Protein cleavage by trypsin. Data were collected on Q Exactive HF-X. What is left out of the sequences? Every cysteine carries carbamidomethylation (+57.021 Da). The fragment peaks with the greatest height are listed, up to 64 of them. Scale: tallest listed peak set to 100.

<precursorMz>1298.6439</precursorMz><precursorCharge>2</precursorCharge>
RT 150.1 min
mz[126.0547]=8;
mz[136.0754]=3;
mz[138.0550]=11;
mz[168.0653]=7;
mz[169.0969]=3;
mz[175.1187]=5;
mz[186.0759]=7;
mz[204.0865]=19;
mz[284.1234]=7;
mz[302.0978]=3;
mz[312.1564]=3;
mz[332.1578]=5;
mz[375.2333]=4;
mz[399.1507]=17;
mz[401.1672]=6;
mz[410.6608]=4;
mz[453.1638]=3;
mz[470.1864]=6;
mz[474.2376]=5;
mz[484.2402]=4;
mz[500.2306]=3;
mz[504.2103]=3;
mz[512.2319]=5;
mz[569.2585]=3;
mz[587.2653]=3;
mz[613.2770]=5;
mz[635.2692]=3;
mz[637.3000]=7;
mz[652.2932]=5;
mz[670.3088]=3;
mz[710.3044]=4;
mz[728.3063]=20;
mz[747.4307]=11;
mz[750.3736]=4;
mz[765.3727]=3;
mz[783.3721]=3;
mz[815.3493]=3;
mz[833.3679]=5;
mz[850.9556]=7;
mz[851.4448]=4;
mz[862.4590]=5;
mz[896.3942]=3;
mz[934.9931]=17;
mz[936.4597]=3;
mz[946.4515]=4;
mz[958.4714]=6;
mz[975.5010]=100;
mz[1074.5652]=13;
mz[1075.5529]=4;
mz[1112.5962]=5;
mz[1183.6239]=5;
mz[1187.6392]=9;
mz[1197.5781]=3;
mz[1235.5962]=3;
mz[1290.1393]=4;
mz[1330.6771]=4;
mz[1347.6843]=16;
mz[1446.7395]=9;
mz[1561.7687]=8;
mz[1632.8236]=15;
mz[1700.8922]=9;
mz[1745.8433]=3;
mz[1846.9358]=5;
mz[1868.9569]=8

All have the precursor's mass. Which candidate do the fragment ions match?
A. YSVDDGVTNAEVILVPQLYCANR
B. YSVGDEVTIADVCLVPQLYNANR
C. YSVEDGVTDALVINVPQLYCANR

The peptide is YSVGDEVTIADVCLVPQLYNANR (B).

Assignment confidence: high, 99%
Identified fragments:
mz,ion
175.12,y1
474.24,y4
637.30,y5
750.37,y6
975.50,y8
1074.57,y9
1187.64,y10
1347.68,y11
1446.74,y12
1561.77,y13
1632.82,y14
1846.94,y16
958.47,y8-NH3
332.16,b3-H2O
504.21,b5-H2O
833.37,b8-H2O
946.45,b9-H2O
1290.14,precursor-NH3 2+
302.10,int(GDE)
401.17,int(VGDE)
136.08,Y immonium